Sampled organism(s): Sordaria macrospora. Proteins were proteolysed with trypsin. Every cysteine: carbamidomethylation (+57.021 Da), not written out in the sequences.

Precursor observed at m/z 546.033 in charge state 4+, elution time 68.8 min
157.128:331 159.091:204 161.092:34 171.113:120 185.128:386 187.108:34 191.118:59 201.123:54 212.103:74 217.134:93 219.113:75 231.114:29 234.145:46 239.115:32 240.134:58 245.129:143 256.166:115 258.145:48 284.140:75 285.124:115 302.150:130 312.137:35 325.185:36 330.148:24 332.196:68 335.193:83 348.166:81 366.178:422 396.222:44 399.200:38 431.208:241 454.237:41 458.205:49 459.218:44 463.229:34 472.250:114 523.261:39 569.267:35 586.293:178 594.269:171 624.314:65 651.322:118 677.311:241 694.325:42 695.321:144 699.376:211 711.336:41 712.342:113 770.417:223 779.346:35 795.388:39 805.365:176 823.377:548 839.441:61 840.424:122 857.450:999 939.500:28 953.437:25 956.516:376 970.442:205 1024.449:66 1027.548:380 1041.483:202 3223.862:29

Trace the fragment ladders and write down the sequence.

Neutral precursor mass: 2180.103 Da, from m/z 546.033 at charge 4+.

y ladder as read from the C-terminus, with water plus a proton (19.018) as the base:
y2 234.145: +215.127 = a gap consistent with K + S
y3 335.193: +101.048 = T
y4 472.250: +137.057 = H
y5 586.293: +114.043 = N
y6 699.376: +113.083 = L/I
y7 770.417: +71.041 = A
y8 857.450: +87.033 = S
y9 956.516: +99.066 = V
y10 1027.548: +71.032 = A
Last y ion to whole peptide (MH+): 1153.56 = a gap that this step does not resolve

b ladder from the N-terminus, baseline proton = 1.007:
b 366.178: +365.171 = a gap that this step does not resolve
b 463.229: +97.051 = P
b 594.269: +131.040 = M
b 695.321: +101.052 = T
b 823.377: +128.056 = Q
b 970.442: +147.065 = F
b 1041.483: +71.041 = A

Between the cleavages of b 1041.483 and y 1027.548, by the precursor mass: 113.09 = L/I

Combined: {365.171}PMTQFALAVSALNHT{215.127}. These steps give only the mass of each gap. Each L may be isoleucine.

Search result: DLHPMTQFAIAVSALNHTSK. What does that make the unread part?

365.171 = DLH (calculated 365.170)
215.127 = SK (calculated 215.127)
The whole peptide comes to 2180.105 Da, against 2180.103 measured.

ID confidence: 0.99
Explained peaks: 171.113 (int AV) | 185.128 (int AI) | 187.108 (int VS) | 191.118 (int FA-CO) | 201.123 (a2) | 219.113 (int FA) | 234.145 (y2) | 239.115 (int HT) | 240.134 (int AVS-H2O) | 256.166 (int AIA) | 258.145 (int AVS) | 312.137 (int PMT-H2O) | 330.148 (int PMT) | 332.196 (int FAI) | 335.193 (y3) | 348.166 (b6++) | 366.178 (b3) | 454.237 (y4-H2O) | 458.205 (int PMTQ) | 463.229 (b4) | 472.250 (y4) | 569.267 (y5-NH3) | 586.293 (y5) | 594.269 (b5) | 677.311 (b6-H2O) | 695.321 (b6) | 699.376 (y6) | 770.417 (y7) | 805.365 (b7-H2O) | 823.377 (b7) | 839.441 (y8-H2O) | 840.424 (y8-NH3) | 857.450 (y8) | 939.500 (y9-NH3) | 956.516 (y9) | 970.442 (b8) | 1024.449 (b9-NH3) | 1027.548 (y10) | 1041.483 (b9)